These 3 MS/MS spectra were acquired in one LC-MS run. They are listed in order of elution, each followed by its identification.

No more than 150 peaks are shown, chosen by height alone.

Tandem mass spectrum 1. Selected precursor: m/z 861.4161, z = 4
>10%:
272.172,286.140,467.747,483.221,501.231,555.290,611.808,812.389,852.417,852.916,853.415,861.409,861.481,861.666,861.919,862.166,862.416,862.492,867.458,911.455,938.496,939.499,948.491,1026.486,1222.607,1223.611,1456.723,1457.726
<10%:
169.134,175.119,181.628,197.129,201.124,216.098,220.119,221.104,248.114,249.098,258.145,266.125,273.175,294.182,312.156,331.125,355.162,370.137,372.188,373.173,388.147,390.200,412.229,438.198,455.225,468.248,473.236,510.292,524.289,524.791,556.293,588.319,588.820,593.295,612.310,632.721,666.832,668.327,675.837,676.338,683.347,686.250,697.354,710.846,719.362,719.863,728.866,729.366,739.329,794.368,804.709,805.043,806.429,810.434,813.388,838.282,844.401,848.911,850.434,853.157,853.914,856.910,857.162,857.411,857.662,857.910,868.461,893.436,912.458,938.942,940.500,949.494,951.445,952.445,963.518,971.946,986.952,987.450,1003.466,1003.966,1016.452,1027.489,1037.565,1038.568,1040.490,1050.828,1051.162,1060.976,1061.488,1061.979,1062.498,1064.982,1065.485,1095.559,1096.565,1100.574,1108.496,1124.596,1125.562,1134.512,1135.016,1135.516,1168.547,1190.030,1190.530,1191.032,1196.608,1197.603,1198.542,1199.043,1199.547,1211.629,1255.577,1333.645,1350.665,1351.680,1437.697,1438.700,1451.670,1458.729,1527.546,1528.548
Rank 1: VSTRPQHQIQFDEEMDNSSLHLEKPSDFK
Confidence: 0.90
Calculated monoisotopic mass: 3441.6259 Da; Mass error: +2.7 ppm
Identified fragments: 294.182 y(2) | 467.747 b(8)++ | 468.248 b(8)++ M+1 | 524.289 b(9)++ | 524.791 b(9)++ M+1 | 588.319 b(10)++ | 588.820 b(10)++ M+1 | 593.295 y(5) | 719.362 b(12)++ | 719.863 b(12)++ M+1 | 806.429 b(7) | 850.434 y(7) | 856.910 parent-H2O++++ | 857.162 parent-NH3++++ | 857.411 parent-NH3++++ M+1 | 857.662 parent-NH3++++ M+2 | 857.910 parent-NH3++++ M+3 | 938.942 y(16)++ | 963.518 y(8) | 1003.466 y(17)++ | 1003.966 y(17)++ M+1 | 1060.976 y(18)++ | 1100.574 y(9) | 1134.512 y(19)++ | 1135.016 y(19)++ M+1 | 1135.516 y(19)++ M+2 | 1190.030 y(20)-NH3++ | 1190.530 y(20)-NH3++ M+1 | 1191.032 y(20)-NH3++ M+2 | 1198.542 y(20)++ | 1199.043 y(20)++ M+1 | 1199.547 y(20)++ M+2 | 1451.670 y(24)++
Probably mixed in: DGISQPVDVEQPADPR/2 at m/z 861.92, with 175.119 y(1) | 272.172 y(2) | 286.140 b(3) | 373.173 b(4) | 501.231 b(5) | 555.290 y(5) | 683.347 y(6) | 697.354 b(7) | 812.389 y(7) | 911.455 y(8) | 1026.486 y(9) | 1040.490 b(10) | 1125.562 y(10) | 1168.547 b(11) | 1222.607 y(11) | 1350.665 y(12) | 1437.697 y(13)

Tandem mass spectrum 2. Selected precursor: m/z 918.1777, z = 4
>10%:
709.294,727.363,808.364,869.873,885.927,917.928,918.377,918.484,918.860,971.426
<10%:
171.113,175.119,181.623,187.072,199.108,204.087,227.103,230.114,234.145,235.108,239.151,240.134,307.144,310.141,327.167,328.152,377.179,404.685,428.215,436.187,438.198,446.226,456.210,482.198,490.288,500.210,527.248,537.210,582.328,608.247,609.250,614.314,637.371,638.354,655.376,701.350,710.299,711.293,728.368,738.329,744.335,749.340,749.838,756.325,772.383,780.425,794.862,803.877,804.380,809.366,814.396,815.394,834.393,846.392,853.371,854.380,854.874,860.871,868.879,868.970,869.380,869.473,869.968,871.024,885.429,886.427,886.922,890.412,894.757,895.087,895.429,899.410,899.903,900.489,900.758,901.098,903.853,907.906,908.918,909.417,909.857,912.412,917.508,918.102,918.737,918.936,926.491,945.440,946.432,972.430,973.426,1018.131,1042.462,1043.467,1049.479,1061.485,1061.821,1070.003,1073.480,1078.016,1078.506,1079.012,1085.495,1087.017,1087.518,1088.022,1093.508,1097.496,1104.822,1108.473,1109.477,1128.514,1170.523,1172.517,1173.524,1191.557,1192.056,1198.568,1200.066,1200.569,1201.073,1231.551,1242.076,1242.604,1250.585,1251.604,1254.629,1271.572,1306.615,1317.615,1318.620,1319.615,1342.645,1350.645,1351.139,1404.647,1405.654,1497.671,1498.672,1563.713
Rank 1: QKDALVAAEGSTAQDEVKDSEPETQAYVTAC(+57.02)SDR
Confidence: 0.90
Calculated monoisotopic mass: 3668.6748 Da; Mass error: +1.9 ppm
Identified fragments: 175.119 y(1) | 239.151 b(2)-H2O | 240.134 b(2)-NH3 | 310.141 int(PET-H2O) | 328.152 int(PET) | 377.179 y(3) | 404.685 y(7)++ | 456.210 int(PETQ) | 527.248 int(PETQA) | 537.210 y(4) | 608.247 y(5) | 609.250 y(5) M+1 | 637.371 b(6)-H2O | 638.354 b(6)-NH3 | 655.376 b(6) | 709.294 y(6) | 710.299 y(6) M+1 | 749.340 y(13)++ | 749.838 y(13)++ M+1 | 780.425 b(8)-NH3 | 808.364 y(7) | 809.366 y(7) M+1 | 926.491 b(9) | 971.426 y(8) | 972.430 y(8) M+1 | 973.426 y(8) M+2 | 1042.462 y(9) | 1043.467 y(9) M+1 | 1078.016 b(21)-H2O++ | 1078.506 b(21)-NH3++ | 1079.012 b(21)-NH3++ M+1 | 1087.017 b(21)++ | 1087.518 b(21)++ M+1 | 1088.022 b(21)++ M+2 | 1170.523 y(10) | 1191.557 b(23)-NH3++ | 1192.056 b(23)-NH3++ M+1 | 1200.066 b(23)++ | 1200.569 b(23)++ M+1 | 1201.073 b(23)++ M+2 | 1242.076 b(24)-NH3++ | 1250.585 b(24)++ | 1271.572 y(11) | 1497.671 y(13) | 1498.672 y(13) M+1

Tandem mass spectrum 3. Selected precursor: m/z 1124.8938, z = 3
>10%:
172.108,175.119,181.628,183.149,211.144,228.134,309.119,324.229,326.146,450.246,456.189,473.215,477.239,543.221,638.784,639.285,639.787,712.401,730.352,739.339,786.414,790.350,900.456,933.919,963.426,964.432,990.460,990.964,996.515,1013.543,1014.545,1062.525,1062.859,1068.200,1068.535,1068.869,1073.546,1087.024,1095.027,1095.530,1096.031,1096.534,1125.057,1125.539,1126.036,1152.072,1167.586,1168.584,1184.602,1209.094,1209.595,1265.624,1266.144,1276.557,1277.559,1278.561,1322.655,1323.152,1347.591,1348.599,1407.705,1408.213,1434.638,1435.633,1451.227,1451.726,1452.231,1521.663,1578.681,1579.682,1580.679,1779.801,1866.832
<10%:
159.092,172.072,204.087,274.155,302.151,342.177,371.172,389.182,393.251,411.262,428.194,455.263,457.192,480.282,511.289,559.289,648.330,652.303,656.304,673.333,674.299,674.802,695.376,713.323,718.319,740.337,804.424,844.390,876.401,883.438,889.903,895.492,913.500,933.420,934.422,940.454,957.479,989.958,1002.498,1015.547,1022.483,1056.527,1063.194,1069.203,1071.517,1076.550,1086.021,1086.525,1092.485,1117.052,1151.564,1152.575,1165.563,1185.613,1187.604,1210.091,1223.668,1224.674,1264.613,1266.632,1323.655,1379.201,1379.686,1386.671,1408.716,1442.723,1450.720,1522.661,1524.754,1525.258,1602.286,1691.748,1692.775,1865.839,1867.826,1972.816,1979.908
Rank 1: GNPGFSGLNLNIPILSSLGSSAPSESHSSDFQR
Confidence: 0.98
Calculated monoisotopic mass: 3371.6382 Da; Mass error: +6.3 ppm
Identified fragments: 172.072 b(2) | 175.119 y(1) | 302.151 int(PGF) | 309.119 b(4)-NH3 | 324.229 int(IPI) | 326.146 b(4) | 342.177 int(NLN) | 389.182 int(PGFS) | 411.262 int(PILS) | 450.246 y(3) | 455.263 int(LNLN) | 456.189 b(5)-NH3 | 457.192 b(5)-NH3 M+1 | 473.215 b(5) | 543.221 b(6)-NH3 | 559.289 int(PGFSGL) | 638.784 y(11)++ | 639.285 y(11)++ M+1 | 639.787 y(11)++ M+2 | 652.303 y(5) | 674.299 y(12)++ | 674.802 y(12)++ M+1 | 713.323 b(8)-NH3 | 730.352 b(8) | 739.339 y(6) | 740.337 y(6) M+1 | 844.390 b(9) | 876.401 y(7) | 889.903 y(17)++ | 933.420 y(18)++ | 933.919 y(18)++ M+1 | 934.422 y(18)++ M+2 | 940.454 b(10)-NH3 | 957.479 b(10) | 963.426 y(8) | 964.432 y(8) M+1 | 989.958 y(19)++ | 1071.517 b(11) | 1086.021 y(21)-H2O++ | 1086.525 y(21)-H2O++ M+1 | 1087.024 y(21)-H2O++ M+2 | 1092.485 y(9) | 1095.027 y(21)++ | 1095.530 y(21)++ M+1 | 1096.031 y(21)++ M+2 | 1096.534 y(21)++ M+3 | 1151.564 y(22)++ | 1167.586 b(12)-NH3 | 1184.602 b(12) | 1185.613 b(12) M+1 | 1264.613 b(13)-NH3 | 1265.624 b(13)-NH3 M+1 | 1266.632 b(13)-NH3 M+2 | 1276.557 y(11) | 1277.559 y(11) M+1 | 1278.561 y(11) M+2 | 1347.591 y(12) | 1348.599 y(12) M+1 | 1434.638 y(13) | 1435.633 y(13) M+1 | 1450.720 y(28)++ | 1451.227 y(28)++ M+1 | 1451.726 y(28)++ M+2 | 1452.231 y(28)++ M+3 | 1521.663 y(14) | 1522.661 y(14) M+1 | 1578.681 y(15) | 1579.682 y(15) M+1 | 1580.679 y(15) M+2 | 1691.748 y(16) | 1865.839 y(18) | 1866.832 y(18) M+1 | 1867.826 y(18) M+2

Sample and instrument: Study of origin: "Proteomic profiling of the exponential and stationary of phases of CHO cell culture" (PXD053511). Organism: Cricetulus griseus. Recorded for this sample: strain: CHO-K1GS (non-antibody producing); material: cell pellet; medium: CD FortiCHO with 4 mM L-glutamine; treatment: cycloheximide before harvest; dose: 100 µg/ml for 5 min; time: 96 h (exponential phase). Protein digestion was performed with trypsin. Fragmentation by HCD; spectra measured on Orbitrap Eclipse.